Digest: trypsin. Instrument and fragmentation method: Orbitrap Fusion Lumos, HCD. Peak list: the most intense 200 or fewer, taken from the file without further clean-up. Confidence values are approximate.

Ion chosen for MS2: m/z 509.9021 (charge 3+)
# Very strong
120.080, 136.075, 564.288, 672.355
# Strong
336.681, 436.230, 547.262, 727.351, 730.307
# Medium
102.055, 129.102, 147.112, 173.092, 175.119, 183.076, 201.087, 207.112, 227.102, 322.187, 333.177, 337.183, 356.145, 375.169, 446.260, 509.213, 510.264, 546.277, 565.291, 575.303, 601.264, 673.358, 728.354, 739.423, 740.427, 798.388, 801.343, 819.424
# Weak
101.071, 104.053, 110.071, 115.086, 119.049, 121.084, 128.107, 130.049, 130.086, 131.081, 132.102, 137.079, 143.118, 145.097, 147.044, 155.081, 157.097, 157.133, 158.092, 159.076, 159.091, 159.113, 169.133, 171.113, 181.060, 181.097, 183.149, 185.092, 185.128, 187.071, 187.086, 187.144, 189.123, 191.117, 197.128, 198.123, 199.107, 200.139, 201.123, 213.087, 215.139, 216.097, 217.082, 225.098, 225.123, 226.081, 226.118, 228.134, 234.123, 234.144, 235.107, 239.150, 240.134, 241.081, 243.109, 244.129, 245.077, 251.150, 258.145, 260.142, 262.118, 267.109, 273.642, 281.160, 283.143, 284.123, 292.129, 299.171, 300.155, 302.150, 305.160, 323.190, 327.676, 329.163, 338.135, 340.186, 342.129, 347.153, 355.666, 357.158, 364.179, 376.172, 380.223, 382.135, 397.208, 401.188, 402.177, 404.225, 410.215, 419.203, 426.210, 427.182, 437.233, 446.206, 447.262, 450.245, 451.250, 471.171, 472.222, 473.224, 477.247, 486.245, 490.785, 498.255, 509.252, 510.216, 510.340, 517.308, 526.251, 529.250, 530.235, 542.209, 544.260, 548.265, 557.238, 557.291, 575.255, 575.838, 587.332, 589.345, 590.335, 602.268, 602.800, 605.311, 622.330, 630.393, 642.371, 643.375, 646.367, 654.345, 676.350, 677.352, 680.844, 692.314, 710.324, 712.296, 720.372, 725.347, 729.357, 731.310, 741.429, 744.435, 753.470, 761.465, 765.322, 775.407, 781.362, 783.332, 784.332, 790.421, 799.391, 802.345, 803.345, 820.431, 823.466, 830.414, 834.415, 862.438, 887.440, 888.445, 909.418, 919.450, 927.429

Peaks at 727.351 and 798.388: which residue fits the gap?
The distance between the peaks is 71.037, which fits the residue mass of alanine (A), 71.037.

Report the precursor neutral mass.
The m/z less the proton mass (1.00728), all multiplied by 3, is 1526.684 Da.

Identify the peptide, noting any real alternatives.
KMDPEEAYQNFR
Chance of being right: 0.99

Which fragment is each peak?
ion	m/z
immonium Y	136.075
y4	564.288
immonium F	120.080
y3	436.230
y5	727.351
b6	730.307
y4-NH3	547.262
b5	601.264
y1	175.119
b7	801.343
b3	375.169
int. PE	227.102
immonium E	102.055
y4 M+1	565.291
y6	798.388
int. EA	201.087
int. EA-CO	173.092
y2	322.187
y5 M+1	728.354
int. EA-H2O	183.076
y4-H2O	546.277
int. PEE	356.145
int. AY-CO	207.112
int. PE-CO	199.107
b6 M+1	731.310
y3 M+1	437.233
b4	472.222
b5-H2O++	292.129
y6 M+1	799.391
y3-NH3	419.203
immonium Y M+1	137.079
b5 M+1	602.268
b7 M+1	802.345
b3-H2O	357.158
y2-NH3	305.160
int. PEEA	427.182
y4-NH3 M+1	548.265
b7-H2O	783.332
y5-NH3	710.324
y7	927.429
int. DPEE	471.171
y1-NH3	158.092
int. DP	213.087
y5++	364.179
immonium Q	101.071
int. DPE	342.129
b6-H2O	712.296
y5-NH3++	355.666
int. PEE-H2O	338.135
y5 M+2	729.357
b3 M+1	376.172
immonium M	104.053
int. NF	262.118
int. AY	235.107
b7 M+2	803.345
immonium F M+1	121.084
b4 M+1	473.224
b7-H2O M+1	784.332
y2 M+1	323.190
y6-NH3	781.362
int. QN	243.109
b2	260.142
int. NF-CO	234.123
int. DP-CO	185.092
y7-H2O	909.418

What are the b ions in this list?
b2, b3, b4, b5, b6 and b7.

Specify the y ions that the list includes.
y1, y2, y3, y4, y5, y6 and y7.

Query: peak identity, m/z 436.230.
The peak at m/z 436.230 comes from y3, that is, the last 3 residues (NFR), charge 1+.

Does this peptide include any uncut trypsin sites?
Yes, 1: after K1.